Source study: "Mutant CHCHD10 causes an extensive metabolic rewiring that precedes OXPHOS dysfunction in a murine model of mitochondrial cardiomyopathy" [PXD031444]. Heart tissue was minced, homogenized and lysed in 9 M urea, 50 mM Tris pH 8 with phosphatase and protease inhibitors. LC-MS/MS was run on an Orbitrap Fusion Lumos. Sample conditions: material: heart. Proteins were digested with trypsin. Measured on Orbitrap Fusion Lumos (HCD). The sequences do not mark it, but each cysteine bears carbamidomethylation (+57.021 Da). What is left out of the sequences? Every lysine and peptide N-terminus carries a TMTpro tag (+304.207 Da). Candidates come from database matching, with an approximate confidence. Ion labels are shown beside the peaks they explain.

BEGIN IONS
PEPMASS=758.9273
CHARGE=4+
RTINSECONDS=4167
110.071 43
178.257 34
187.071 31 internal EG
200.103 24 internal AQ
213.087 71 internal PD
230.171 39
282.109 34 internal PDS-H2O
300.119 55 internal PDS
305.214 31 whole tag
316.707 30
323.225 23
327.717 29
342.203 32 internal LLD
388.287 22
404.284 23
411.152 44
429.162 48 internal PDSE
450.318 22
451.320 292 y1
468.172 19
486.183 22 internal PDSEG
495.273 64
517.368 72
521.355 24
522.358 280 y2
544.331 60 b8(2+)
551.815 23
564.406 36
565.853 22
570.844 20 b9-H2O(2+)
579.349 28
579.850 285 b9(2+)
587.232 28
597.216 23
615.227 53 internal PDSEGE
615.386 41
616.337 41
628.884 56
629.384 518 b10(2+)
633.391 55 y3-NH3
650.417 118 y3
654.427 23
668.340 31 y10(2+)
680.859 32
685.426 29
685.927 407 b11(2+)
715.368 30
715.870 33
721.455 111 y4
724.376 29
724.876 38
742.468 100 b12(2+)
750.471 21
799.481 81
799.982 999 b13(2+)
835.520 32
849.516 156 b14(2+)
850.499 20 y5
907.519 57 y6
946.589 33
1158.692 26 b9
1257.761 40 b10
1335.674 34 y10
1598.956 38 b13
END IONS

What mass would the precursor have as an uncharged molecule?
That works out to 3031.680 Da: (m/z − 1.00728) × 4.

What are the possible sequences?
1. RLVGQGATAVLLDVPDSEGEAQAK (secure)